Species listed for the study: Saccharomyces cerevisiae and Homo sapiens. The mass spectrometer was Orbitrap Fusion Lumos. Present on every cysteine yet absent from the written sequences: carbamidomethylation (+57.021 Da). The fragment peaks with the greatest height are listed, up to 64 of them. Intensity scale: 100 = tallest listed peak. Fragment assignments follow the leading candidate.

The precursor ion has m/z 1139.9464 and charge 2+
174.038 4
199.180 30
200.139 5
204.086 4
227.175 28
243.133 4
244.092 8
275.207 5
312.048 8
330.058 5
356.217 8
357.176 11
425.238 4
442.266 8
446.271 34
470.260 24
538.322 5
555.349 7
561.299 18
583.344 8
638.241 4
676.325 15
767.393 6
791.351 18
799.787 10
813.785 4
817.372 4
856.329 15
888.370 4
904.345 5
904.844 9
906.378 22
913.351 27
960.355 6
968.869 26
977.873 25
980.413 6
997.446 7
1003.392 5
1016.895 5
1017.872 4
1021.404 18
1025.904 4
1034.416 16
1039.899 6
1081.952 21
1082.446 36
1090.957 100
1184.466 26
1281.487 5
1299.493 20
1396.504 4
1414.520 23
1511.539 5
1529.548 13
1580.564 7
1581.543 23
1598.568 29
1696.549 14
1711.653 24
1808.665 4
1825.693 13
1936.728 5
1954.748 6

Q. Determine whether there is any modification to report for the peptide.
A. Yes, record phosphorylation on S6.

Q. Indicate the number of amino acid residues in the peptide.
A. Its length is 19 residues.

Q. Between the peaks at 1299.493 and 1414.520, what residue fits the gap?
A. The step is 115.027; aspartate (D) has residue mass 115.027 and matches it.

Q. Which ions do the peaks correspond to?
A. 275.207 (y_2 +KK); 446.271 (y_4 +GN); 561.299 (y_5 +D); 676.325 (y_6 +D); 791.351 (y_7 +D); 906.378 (y_8 +D); 1021.404 (y_9 +D); 1184.466 (y_10 +Y); 1299.493 (y_11 +D); 1414.520 (y_12 +D); 1529.548 (y_13 +D); 1696.549 (y_14 +S[+79.9663]); 227.175 (b_2 +IL); 356.217 (b_3 +E); 470.260 (b_4 +N); 583.344 (b_5 +I); 888.370 (y_8-H2O); 1003.392 (y_9-H2O); 1281.487 (y_11-H2O); 1396.504 (y_12-H2O); 1511.539 (y_13-H2O); 1598.568 (y_14-H3PO4); 799.787 (y_14-H3PO4++); 1711.653 (y_15-H3PO4); 856.329 (y_15-H3PO4++); 1825.693 (y_16-H3PO4); 913.351 (y_16-H3PO4++); 1954.748 (y_17-H3PO4); 977.873 (y_17-H3PO4++); 1034.416 (y_18-H3PO4++); 767.393 (b_7-H3PO4); 997.446 (b_9-H3PO4); 199.180 (a_2); 442.266 (a_4); 555.349 (a_5); 1090.957 (prec-H3PO4++); 243.133 (int(LE)); 244.092 (int(EN)); 357.176 (int(LEN))

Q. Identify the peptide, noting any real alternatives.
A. ILENIS[+79.9663]DDDYDDDDDGNKK
Conf.: secure, 99%

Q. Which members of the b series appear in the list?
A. b2, b3, b4 and b5.